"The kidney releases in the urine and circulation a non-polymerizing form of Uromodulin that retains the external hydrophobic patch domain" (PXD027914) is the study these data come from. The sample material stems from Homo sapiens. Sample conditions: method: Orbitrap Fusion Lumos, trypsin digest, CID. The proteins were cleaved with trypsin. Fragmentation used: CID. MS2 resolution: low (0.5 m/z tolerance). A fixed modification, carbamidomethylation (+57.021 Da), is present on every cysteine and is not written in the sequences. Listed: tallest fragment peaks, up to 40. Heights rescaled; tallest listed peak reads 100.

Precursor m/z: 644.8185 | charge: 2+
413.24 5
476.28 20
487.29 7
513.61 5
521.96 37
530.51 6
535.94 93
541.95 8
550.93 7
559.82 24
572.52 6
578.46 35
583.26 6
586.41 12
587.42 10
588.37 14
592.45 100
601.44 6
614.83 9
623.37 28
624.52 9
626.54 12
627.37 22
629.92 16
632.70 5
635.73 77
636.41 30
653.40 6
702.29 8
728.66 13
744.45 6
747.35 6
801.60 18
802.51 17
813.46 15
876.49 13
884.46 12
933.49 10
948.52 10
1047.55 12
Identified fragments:
  413.24 y4
  476.28 b5
  535.94 b11 2+
  550.93 y11-H2O 2+
  559.82 y11 2+
  588.37 y12 2+
  592.45 b12 2+
  623.37 y6-H2O
  624.52 y6-H2O 13C
  635.73 parent-H2O 2+
  747.35 b8
  813.46 y8
  876.49 b9
  884.46 y9
  933.49 b10
Best match: LGPHAGDVEGHLS
Reliability: near certain, 99%
Chemical formula: C55H85N17O19; Theoretical neutral mass: 1287.6208 Da; Mass error: +1.3 ppm; Intensity explained: 57%; Cleavages seen: 9 of 12; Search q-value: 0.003; Peptide ends: one end was not made by the enzyme; Order not shown by the fragments: P3-H4, G6-V8